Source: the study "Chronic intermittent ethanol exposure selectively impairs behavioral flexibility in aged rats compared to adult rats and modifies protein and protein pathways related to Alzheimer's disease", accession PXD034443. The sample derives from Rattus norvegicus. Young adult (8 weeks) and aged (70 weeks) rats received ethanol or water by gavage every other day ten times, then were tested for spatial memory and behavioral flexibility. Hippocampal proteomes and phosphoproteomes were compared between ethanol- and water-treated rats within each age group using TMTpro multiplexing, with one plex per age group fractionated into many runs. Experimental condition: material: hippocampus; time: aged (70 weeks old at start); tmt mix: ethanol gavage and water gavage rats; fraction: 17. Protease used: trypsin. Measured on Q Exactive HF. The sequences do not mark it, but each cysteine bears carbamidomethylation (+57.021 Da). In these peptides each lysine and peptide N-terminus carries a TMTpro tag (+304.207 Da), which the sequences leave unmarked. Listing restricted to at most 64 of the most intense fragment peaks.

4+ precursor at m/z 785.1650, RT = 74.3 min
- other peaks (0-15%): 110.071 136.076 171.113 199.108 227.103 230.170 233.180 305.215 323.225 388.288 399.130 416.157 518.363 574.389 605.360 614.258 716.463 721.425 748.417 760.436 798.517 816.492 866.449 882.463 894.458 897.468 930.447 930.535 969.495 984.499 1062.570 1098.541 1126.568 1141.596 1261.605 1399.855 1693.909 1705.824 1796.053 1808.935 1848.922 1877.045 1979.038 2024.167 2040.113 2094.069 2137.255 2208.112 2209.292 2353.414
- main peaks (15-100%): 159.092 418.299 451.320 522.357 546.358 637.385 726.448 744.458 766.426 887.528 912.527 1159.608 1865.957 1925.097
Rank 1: LQPTWNDLGDKYNSMEDAK (99%)
Mods: only the fixed ones | Molecular formula: C120[13C]21H220N28[15N]6O43S | Precursor error: -0.4 ppm | Explained intensity: 73% | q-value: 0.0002 | Taxon: Rattus norvegicus
Fragment assignments: {"136.076": "Imm-Y", "159.092": "Imm-W", "171.113": "int. LG", "199.108": "int. PT", "305.215": "intact tag", "416.157": "int. WND", "418.299": "b1", "451.320": "y1", "518.363": "a2", "522.357": "y2", "546.358": "b2", "605.360": "int. GDK", "614.258": "int. PTWND", "637.385": "y3", "716.463": "a4", "726.448": "b4-H2O", "744.458": "b4", "748.417": "y4-H2O", "766.426": "y4", "897.468": "y5", "912.527": "b5-H2O", "930.535": "b5", "984.499": "y6", "1098.541": "y7", "1141.596": "b7-H2O", "1159.608": "b7", "1261.605": "y8", "1693.909": "y9", "1808.935": "y10", "1848.922": "y11-NH3", "1865.957": "y11", "1877.045": "b11", "1979.038": "y12", "2040.113": "b12", "2094.069": "y13", "2208.112": "y14"}